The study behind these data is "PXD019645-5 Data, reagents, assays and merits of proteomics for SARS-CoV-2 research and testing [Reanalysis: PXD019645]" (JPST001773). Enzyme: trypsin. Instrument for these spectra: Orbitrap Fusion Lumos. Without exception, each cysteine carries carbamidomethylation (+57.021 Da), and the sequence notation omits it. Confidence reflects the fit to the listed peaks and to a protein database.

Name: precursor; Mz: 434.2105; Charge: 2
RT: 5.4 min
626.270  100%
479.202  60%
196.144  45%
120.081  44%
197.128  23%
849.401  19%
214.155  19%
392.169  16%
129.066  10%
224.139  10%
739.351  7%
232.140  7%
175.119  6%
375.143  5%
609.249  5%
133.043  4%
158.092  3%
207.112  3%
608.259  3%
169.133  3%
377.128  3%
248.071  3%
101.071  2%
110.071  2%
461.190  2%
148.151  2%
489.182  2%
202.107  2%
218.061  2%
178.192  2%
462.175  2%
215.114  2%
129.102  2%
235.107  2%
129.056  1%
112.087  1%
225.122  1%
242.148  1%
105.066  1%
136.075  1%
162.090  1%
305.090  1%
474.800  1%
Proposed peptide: QIFSCGR (99%)
PTMs: only the fixed ones | Formula: C36H58N12O11S | Monoisotopic mass: 866.4069 Da | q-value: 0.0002 | Measured neutral mass: 866.406 Da | Stretches of unproven order: none
What each peak is:
626.270  100% "y5"
479.202  60% "y4"
196.144  45% "unknown"
120.081  44% "imm(F)"
197.128  23% "unknown"
849.401  19% "unknown"
214.155  19% "a2"
392.169  16% "y3"
129.066  10% "unknown"
224.139  10% "b2-H2O"
739.351  7% "y6"
232.140  7% "y2"
175.119  6% "y1"
375.143  5% "y3-NH3"
609.249  5% "y5-NH3"
133.043  4% "imm(C(cam))"
158.092  3% "y1-NH3"
207.112  3% "internal-FS-CO"
608.259  3% "y5-H2O"
169.133  3% "unknown"
377.128  3% "unknown"
248.071  3% "internal-SC"
101.071  2% "a1"
110.071  2% "unknown"
461.190  2% "y4-H2O"
148.151  2% "unknown"
489.182  2% "unknown"
202.107  2% "unknown"
218.061  2% "internal-CG"
178.192  2% "unknown"
462.175  2% "y4-NH3"
215.114  2% "y2-NH3"
129.102  2% "unknown"
235.107  2% "internal-FS"
129.056  1% "unknown"
112.087  1% "imm(R-NH3)"
225.122  1% "b2-NH3"
242.148  1% "b2"
105.066  1% "unknown"
136.075  1% "unknown"
162.090  1% "unknown"
305.090  1% "internal-SCG"
474.800  1% "unknown"